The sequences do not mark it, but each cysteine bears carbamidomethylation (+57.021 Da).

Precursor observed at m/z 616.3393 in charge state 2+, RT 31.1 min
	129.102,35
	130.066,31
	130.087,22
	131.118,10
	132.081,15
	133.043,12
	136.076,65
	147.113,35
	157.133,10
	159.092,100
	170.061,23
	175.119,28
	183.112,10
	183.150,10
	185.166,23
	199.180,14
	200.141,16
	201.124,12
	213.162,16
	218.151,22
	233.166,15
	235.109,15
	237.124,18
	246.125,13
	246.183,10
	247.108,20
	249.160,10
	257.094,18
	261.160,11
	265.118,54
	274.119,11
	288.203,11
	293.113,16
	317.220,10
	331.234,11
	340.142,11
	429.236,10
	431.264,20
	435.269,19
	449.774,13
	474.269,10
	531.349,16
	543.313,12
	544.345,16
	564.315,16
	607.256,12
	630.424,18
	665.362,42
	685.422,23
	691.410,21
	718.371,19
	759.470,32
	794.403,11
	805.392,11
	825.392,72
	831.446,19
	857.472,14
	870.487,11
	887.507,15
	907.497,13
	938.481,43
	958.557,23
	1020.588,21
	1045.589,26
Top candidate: WSAQEVSLLAK
Certainty: near certain
Modified residues: none
Calculated monoisotopic mass: 1230.6608 Da
Mass error: +2.6 ppm
Neutral mass: 1230.664 Da
Ion assignments: 147.113 -> y1; 218.151 -> y2; 331.234 -> y3; 531.349 -> y5; 630.424 -> y6; 759.470 -> y7; 958.557 -> y9; 1045.589 -> y10; 274.119 -> b2; 129.102 -> y1-H2O; 130.087 -> y1-NH3; 200.141 -> y2-H2O; 201.124 -> y2-NH3; 870.487 -> y8-NH3; 246.125 -> a2; 429.236 -> internal-EVSL; 159.092 -> W immonium

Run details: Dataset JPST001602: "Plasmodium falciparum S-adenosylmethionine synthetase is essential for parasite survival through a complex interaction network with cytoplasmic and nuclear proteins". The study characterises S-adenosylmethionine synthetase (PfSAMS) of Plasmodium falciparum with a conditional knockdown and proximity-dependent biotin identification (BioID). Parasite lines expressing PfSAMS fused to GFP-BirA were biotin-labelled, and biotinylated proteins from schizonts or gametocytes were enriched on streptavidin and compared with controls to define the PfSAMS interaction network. Sample details: organism: Plasmodium falciparum; strain: NF54; extract: streptavidin pull-down of biotinylated proteins; method: nanoLC-MS/MS Orbitrap Exploris 480 DDA positive mode. Protein digestion was performed with trypsin. The fragmentation method was HCD.